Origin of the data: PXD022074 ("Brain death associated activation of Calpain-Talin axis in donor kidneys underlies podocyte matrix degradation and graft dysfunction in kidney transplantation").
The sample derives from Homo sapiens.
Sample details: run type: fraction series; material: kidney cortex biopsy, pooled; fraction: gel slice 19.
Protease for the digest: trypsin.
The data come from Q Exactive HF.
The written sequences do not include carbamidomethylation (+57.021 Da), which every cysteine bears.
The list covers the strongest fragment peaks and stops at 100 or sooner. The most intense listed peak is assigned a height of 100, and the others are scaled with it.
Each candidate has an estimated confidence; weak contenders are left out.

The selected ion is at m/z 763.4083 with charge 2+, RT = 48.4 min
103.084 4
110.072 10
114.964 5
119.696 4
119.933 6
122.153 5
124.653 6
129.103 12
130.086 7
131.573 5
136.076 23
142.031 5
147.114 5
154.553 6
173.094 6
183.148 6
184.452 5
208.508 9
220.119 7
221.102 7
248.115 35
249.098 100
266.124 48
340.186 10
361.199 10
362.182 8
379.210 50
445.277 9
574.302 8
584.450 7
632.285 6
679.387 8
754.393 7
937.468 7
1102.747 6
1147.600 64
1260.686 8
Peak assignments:
m/z 110.072: imm. H
m/z 129.103: y1-H2O
m/z 130.086: y1-NH3
m/z 136.076: imm. Y
m/z 147.114: y1
m/z 248.115: b2-H2O
m/z 249.098: b2-NH3
m/z 266.124: b2
m/z 340.186: y6²⁺
m/z 361.199: b3-H2O
m/z 362.182: b3-NH3
m/z 379.210: b3
m/z 445.277: y4
m/z 574.302: y10²⁺
m/z 679.387: y6
m/z 754.393: precursor-H2O²⁺
m/z 937.468: y8
m/z 1147.600: y10
m/z 1260.686: y11
Putative peptide: QHIPLEEYAANLK (secure)
Modifications: none; Chemical formula: C69H108N18O21; Calculated mass: 1524.7936 Da; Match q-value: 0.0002; From protein: Isoamyl acetate-hydrolyzing esterase 1 homolog (IAH1, Q2TAA2); Observed mass: 1524.802 Da; Residues the ladder does not order: Q1-H2, P4-L5, Y8-A9, A10-L12